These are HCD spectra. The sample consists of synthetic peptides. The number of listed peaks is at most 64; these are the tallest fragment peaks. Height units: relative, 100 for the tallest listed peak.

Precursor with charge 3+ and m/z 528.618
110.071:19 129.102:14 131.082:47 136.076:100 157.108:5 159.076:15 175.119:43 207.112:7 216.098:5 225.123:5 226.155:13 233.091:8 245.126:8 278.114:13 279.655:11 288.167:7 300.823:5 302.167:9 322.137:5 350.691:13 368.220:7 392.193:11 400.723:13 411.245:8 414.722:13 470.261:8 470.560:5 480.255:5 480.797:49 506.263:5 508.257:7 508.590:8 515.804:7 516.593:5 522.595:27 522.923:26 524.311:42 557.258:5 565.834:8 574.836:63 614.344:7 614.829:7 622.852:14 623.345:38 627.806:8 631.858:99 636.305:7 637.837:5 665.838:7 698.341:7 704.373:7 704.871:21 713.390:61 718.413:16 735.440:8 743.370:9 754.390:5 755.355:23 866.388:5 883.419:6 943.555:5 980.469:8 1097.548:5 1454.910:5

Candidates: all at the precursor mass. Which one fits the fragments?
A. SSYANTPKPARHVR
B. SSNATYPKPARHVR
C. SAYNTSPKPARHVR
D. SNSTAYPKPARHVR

Answer C: SAYNTSPKPARHVR. Counting the matched b and y ions gives 5 for A, 5 for B, 11 for C and 5 for D.

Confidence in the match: near certain
Identified fragments:
m/z 175.119: y1
m/z 411.245: y3
m/z 735.440: y6
m/z 368.220: y6++
m/z 480.797: y8++
m/z 524.311: y9++
m/z 574.836: y10++
m/z 631.858: y11++
m/z 713.390: y12++
m/z 159.076: b2
m/z 322.137: b3
m/z 157.108: y1-H2O
m/z 718.413: y6-NH3
m/z 943.555: y8-NH3
m/z 515.804: y9-NH3++
m/z 565.834: y10-H2O++
m/z 622.852: y11-H2O++
m/z 623.345: y11-NH3++
m/z 704.373: y12-H2O++
m/z 704.871: y12-NH3++
m/z 131.082: a2
m/z 216.098: internal NT
m/z 226.155: internal PK
m/z 278.114: internal YN
m/z 110.071: imm(H)
m/z 136.076: imm(Y)